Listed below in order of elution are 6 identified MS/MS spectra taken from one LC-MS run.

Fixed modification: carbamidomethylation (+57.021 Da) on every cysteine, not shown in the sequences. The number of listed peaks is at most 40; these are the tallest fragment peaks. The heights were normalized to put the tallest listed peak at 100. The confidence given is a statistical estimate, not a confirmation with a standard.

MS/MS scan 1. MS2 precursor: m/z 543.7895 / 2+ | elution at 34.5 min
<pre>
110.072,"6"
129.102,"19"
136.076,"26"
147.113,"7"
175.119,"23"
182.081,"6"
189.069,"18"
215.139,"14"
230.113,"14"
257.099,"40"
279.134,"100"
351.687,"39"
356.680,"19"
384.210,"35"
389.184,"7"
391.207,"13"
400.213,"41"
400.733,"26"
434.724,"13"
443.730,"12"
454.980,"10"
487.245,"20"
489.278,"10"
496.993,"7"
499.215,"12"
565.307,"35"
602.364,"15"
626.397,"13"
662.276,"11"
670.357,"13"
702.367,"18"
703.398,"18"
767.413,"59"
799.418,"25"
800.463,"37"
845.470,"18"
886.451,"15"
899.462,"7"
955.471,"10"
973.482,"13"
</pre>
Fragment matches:
- imm(H), 110.07
- imm(Y), 136.08
- y1, 175.12
- y6^2, 351.69
- y7^2, 400.21
- y8-18^2, 434.72
- y8^2, 443.73
- y9^2, 487.25
- y5, 565.31
- y6, 702.37
- y7, 799.42
- y8, 886.45
- y9-18, 955.47
- y9, 973.48
Peptide matches:
1) ISSPHGYGIR	99%

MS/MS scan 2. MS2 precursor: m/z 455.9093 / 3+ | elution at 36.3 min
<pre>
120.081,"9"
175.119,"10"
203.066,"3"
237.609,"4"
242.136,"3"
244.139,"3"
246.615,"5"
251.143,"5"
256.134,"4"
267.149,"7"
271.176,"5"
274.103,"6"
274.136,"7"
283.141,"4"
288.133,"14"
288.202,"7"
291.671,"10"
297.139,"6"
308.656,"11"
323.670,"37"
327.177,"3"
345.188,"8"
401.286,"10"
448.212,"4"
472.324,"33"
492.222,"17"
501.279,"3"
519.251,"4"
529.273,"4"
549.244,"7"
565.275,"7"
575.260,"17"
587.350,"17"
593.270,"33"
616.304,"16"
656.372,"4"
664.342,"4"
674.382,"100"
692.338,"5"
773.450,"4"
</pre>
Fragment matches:
- y1, 175.12
- SD internal, 203.07
- b4-18^2, 237.61
- b2, 244.14
- b4^2, 246.62
- y2-17, 271.18
- SDA internal, 274.10
- b5-18^2, 288.13
- y2, 288.20
- b5^2, 297.14
- b3-18, 327.18
- b3, 345.19
- y3, 401.29
- y4, 472.32
- b4, 492.22
- b5-64, 529.27
- a5, 565.28
- b5-18, 575.26
- y5, 587.35
- b5, 593.27
- y6-18, 656.37
- a6, 664.34
- y6, 674.38
- b6, 692.34
- y7, 773.45
Peptide matches:
1) RSTM[Oxidation]TVSDAILR	99%

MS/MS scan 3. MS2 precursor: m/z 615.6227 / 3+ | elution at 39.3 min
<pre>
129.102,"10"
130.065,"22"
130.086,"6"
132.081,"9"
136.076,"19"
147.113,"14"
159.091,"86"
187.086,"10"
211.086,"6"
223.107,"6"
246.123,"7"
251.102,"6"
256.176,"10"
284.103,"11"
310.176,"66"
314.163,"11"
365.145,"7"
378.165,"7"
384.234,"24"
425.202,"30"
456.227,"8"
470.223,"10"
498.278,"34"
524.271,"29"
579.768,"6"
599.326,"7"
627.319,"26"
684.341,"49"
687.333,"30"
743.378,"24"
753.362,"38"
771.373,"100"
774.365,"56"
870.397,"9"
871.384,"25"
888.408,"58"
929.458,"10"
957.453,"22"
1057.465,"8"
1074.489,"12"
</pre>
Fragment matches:
- y1-18, 129.10
- y1-17, 130.09
- imm(Y), 136.08
- y1, 147.11
- imm(W), 159.09
- SY-28 internal, 223.11
- SY internal, 251.10
- b2, 256.18
- y2, 310.18
- b5^2, 314.16
- NSY internal, 365.15
- YVD internal, 378.17
- b3, 384.23
- y3, 425.20
- b8-18^2, 470.22
- b4, 498.28
- y4, 524.27
- b10^2, 579.77
- a5, 599.33
- b5, 627.32
- b6, 684.34
- y5, 687.33
- a7, 743.38
- b7-18, 753.36
- b7, 771.37
- y6, 774.37
- y7-18, 870.40
- y7-17, 871.38
- y7, 888.41
- a8, 929.46
- b8, 957.45
- y8-17, 1057.47
- y8, 1074.49
Peptide matches:
1) RVQNEGSWNSYVDYK	99%

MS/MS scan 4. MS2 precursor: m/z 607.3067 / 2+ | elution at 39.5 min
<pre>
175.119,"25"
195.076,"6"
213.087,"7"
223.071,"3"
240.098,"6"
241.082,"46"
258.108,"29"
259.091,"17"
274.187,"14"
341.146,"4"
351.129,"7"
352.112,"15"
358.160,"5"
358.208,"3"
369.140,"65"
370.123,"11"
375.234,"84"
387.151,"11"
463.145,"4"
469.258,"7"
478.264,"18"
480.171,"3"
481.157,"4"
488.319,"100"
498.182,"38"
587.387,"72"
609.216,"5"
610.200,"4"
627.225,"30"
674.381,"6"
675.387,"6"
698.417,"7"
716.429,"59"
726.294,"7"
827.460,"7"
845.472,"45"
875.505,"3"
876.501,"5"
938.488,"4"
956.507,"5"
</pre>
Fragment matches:
- y1, 175.12
- a2, 213.09
- b2-18, 223.07
- EQ-18 internal, 240.10
- b2, 241.08
- EQ internal, 258.11
- EE internal, 259.09
- y2, 274.19
- a3, 341.15
- b3-18, 351.13
- b3-17, 352.11
- EEV internal, 358.16
- y3-17, 358.21
- b3, 369.14
- y3, 375.23
- EQE internal, 387.15
- y8-18^2, 478.26
- b4-18, 480.17
- b4-17, 481.16
- y4, 488.32
- b4, 498.18
- y5, 587.39
- b5-18, 609.22
- b5-17, 610.20
- b5, 627.23
- y6-18, 698.42
- y6, 716.43
- b6, 726.29
- y7-18, 827.46
- y7, 845.47
- y8-17, 956.51
Peptide matches:
1) [Gln->pyro-Glu]-QEQEEVITVR	99%

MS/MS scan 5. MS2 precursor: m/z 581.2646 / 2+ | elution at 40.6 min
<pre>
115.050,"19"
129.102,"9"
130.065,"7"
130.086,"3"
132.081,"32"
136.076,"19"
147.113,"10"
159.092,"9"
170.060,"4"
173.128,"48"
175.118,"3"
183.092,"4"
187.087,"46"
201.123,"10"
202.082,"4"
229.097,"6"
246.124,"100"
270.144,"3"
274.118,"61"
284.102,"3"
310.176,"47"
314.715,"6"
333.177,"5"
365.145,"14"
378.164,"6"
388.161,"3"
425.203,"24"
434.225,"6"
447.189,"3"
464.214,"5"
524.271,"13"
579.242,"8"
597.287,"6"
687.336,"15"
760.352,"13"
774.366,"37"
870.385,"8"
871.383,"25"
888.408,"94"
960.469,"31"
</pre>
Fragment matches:
- y1-18, 129.10
- y1-17, 130.09
- imm(Y), 136.08
- y1, 147.11
- imm(W), 159.09
- NS internal, 202.08
- a2, 246.12
- b2, 274.12
- y2, 310.18
- NSY internal, 365.15
- YVD internal, 378.16
- b3, 388.16
- y3, 425.20
- NSYV internal, 464.21
- y4, 524.27
- y5, 687.34
- y6, 774.37
- y7-17, 871.38
- y7, 888.41
Peptide matches:
1) SWNSYVDYK	99%

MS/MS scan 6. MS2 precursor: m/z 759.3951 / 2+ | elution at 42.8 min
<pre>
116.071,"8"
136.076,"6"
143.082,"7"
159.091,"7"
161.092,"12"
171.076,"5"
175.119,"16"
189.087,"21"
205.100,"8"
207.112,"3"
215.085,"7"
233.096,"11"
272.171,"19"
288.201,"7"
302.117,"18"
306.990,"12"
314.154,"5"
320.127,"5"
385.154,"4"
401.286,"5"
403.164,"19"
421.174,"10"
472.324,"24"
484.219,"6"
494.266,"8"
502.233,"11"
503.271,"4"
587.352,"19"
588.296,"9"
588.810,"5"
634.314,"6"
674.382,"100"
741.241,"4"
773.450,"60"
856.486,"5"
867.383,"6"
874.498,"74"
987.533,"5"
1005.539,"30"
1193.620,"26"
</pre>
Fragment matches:
- ST-28 internal, 161.09
- ST-18 internal, 171.08
- y1, 175.12
- ST internal, 189.09
- TM-28 internal, 205.10
- TM-18 internal, 215.09
- TM internal, 233.10
- y2, 288.20
- STM-18 internal, 302.12
- STM internal, 320.13
- y3, 401.29
- STMT internal, 421.17
- y4, 472.32
- y9-18^2, 494.27
- y9^2, 503.27
- y5, 587.35
- y6, 674.38
- y7, 773.45
- y8-18, 856.49
- y8, 874.50
- y9-18, 987.53
- y9, 1005.54
- y11, 1193.62
Peptide matches:
1) [Gln->pyro-Glu]-QGRSTMTVSDAILR	90%

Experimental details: Taxon: Homo sapiens. Fragmentation technique: HCD.